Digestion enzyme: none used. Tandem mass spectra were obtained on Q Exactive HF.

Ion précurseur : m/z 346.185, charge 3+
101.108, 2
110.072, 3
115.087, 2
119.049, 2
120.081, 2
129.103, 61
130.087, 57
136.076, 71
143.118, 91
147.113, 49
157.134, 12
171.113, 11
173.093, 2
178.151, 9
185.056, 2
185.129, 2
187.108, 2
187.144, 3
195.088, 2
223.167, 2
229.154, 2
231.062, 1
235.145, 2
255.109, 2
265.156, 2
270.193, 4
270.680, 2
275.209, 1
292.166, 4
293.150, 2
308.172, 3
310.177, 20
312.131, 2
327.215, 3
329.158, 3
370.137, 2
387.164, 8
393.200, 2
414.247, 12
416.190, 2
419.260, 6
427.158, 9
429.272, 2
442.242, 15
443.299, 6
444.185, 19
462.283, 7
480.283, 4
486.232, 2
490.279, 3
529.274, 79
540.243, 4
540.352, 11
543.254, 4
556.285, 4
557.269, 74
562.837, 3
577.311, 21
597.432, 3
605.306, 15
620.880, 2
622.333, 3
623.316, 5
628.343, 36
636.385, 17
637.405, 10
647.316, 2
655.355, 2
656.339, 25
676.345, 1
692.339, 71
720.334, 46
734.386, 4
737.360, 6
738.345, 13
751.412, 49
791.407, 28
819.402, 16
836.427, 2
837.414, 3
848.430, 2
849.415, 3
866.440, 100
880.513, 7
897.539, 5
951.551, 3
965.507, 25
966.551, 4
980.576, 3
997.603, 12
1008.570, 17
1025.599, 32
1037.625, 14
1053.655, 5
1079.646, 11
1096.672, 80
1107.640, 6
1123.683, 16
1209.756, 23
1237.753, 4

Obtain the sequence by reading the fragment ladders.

A precursor at m/z 346.185 with charge 3+ means a neutral mass of 1035.533 Da.

y series | from C-terminus | start H2O + H+ (19.018):
y1 147.113: +128.095 = K
y2 310.177: +163.064 = Y
y4 480.283: +170.106 = a mass that would fit A + V, or G + L/I
y5 636.385: +156.102 = R
y6 751.412: +115.027 = D
y7 866.440: +115.028 = D
y8 965.507: +99.067 = V
From: last y ion; to: whole peptide (MH+); difference: 71.03 = A

Beginning at a proton (1.007), read the b ions from the N-terminus:
b2 171.113: +170.106 = a mass that would fit A + V, or G + L/I
b 557.269: +386.156 = a gap of unknown composition

Reading, N- to C-terminus: AVDDR[gap 170.106]YK (unresolved stretches are given as masses).

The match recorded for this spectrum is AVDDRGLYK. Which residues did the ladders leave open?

170.106 = GL (calculated 170.106)
Calculated mass 1035.535 Da; observed 1035.533 Da.

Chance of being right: 0.99
Ions assigned: {"y1": 147.113, "y2": 310.177, "y4": 480.283, "y5": 636.385, "y6": 751.412, "y7": 866.440, "y8": 965.507, "b2": 171.113, "b5": 557.269, "y1-H2O": 129.103, "y1-NH3": 130.087, "y2-H2O": 292.166, "y2-NH3": 293.150, "y6-NH3": 734.386, "y7-H2O": 848.430, "y7-NH3": 849.415, "b5-NH3": 540.243, "a2": 143.118, "a5": 529.274, "int. RGL": 327.215, "int. DRG": 329.158, "int. DDR": 387.164, "int. DRGL": 442.242, "int. DDRG": 444.185, "int. VDDR": 486.232, "int. RGLY": 490.279, "Imm-K": 101.108, "Imm-Y": 136.076}